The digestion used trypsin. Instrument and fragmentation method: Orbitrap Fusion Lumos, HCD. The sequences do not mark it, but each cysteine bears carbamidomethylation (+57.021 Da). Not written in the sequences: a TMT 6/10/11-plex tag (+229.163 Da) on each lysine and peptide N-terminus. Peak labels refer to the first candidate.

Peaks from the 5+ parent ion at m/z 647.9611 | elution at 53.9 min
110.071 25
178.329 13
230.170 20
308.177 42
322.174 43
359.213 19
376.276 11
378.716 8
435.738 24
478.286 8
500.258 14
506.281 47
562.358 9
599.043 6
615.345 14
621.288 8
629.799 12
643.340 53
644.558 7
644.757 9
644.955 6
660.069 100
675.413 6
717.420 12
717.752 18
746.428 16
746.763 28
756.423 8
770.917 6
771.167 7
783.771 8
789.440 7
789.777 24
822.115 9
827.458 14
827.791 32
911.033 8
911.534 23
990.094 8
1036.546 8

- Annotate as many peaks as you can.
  [(376.276, "y1 +K"), (562.358, "y2 +W"), (675.413, "y7(2+)"), (660.069, "y11(3+)"), (717.420, "y13(3+) +GD"), (746.428, "y14(3+) +S"), (789.440, "y15(3+) +E"), (827.458, "y16(3+) +N"), (359.213, "b1 +E"), (506.281, "b2 +F"), (643.340, "b3 +H"), (322.174, "b3(2+)"), (756.423, "b4 +L"), (378.716, "b4(2+)"), (435.738, "b5(2+) +N"), (500.258, "b6(2+) +E"), (629.799, "b9(2+) +SGD"), (621.288, "b9-17(2+)"), (478.286, "a2"), (615.345, "a3"), (644.558, "prec-17(5+)"), (110.071, "Imm-H"), (230.170, "whole tag"), (644.757, "prec-17(5+) isotope"), (644.955, "prec-17(5+) 2nd isotope"), (717.752, "y13(3+) isotope"), (746.763, "y14(3+) isotope"), (827.791, "y16(3+) isotope")]

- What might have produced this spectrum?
  1. EFHLNESGDPSSKSTEIKWK (99%)

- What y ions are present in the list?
  y1, y2, y7, y11, y13, y14, y15 and y16.